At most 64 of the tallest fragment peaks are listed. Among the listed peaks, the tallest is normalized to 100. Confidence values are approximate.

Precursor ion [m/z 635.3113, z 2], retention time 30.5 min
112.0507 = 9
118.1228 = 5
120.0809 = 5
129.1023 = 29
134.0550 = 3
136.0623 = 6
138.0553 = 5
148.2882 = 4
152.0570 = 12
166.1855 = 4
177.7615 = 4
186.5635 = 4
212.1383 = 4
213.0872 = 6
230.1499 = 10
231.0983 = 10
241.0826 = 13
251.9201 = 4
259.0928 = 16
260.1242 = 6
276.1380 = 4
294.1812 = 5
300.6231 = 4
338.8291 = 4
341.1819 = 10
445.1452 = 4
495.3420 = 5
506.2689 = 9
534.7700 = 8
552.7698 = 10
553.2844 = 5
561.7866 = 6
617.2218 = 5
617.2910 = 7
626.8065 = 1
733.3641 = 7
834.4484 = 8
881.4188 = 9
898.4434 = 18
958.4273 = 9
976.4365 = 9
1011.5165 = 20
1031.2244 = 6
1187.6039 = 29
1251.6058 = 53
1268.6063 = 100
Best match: EEINNM[+15.9949]KTKF [90%]
PTMs: oxidation on M6; Monoisotopic mass: 1268.6071 Da; Bonds covered: 4 of 9; From protein: BRCA1-associated protein (BRAP, Q7Z569); Observed mass: 1268.608 Da
Fragment assignments: 294.1812 (y2), 898.4434 (y7), 1011.5165 (y8), 506.2689 (y8^2), 259.0928 (b2), 976.4365 (b8), 552.7698 (b9^2), 834.4484 (y7-64), 881.4188 (y7-17), 561.7866 (y9-18^2), 241.0826 (b2-18), 958.4273 (b8-18), 231.0983 (a2), 120.0809 (Imm-F)

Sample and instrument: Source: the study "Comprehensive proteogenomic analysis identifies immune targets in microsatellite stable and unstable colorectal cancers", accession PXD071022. The sample analysed here came from Homo sapiens. Sample details: material: primary tumor tissue (sigmoid colon); clinical group: colon adenocarcinoma; extract: HLA class I peptides (W6/32 immunoprecipitation). The peptides were analyzed without enzymatic digestion. The mass spectrometer was Orbitrap Ascend.